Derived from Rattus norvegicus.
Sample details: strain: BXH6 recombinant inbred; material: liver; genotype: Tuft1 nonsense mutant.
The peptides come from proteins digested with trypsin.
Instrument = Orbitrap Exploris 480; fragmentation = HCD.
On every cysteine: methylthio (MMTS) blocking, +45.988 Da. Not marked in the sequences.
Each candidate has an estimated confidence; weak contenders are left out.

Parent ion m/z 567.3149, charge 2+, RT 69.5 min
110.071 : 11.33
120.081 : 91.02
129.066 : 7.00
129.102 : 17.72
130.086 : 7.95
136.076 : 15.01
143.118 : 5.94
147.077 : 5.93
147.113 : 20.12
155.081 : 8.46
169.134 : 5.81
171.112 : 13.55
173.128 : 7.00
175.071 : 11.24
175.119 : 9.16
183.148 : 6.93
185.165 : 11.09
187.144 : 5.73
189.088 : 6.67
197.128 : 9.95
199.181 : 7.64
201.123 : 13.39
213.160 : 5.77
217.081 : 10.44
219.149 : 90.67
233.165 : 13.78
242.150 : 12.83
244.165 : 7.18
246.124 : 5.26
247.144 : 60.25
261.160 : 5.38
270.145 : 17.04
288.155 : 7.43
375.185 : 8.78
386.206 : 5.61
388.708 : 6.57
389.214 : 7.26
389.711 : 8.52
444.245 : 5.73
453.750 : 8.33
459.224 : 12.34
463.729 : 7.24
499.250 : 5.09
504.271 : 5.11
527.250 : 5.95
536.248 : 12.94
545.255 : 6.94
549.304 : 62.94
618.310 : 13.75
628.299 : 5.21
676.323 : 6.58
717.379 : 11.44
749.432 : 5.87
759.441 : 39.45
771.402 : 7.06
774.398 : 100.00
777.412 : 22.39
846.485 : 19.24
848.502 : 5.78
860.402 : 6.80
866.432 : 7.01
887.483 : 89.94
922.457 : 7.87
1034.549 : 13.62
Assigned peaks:
| m/z | ion |
|---|---|
| 147.113 | y1 +K |
| 504.271 | y4 +DLE |
| 618.310 | y5 +N |
| 717.379 | y6 +V |
| 774.398 | y7 +G |
| 887.483 | y8 +I |
| 444.245 | y8(2+) |
| 1034.549 | y9 +F |
| 247.144 | b2 +VF |
| 129.102 | y1-H2O |
| 130.086 | y1-NH3 |
| 219.149 | a2 |
| 143.118 | IG-CO internal |
| 171.112 | IG internal |
| 233.165 | FI-CO internal |
| 261.160 | FI internal |
| 120.081 | imm F |
Leading candidate: VFIGVNDLEK
Match probability: 99%
PTMs: none
Molecular formula: C52H84N12O16
Precursor error: +2.1 ppm
Intensity explained: 53%
Bonds covered: 7 of 9
Protein's organism: Rattus norvegicus
Observed mass: 1132.615 Da
Residues the ladder does not order: D7-E9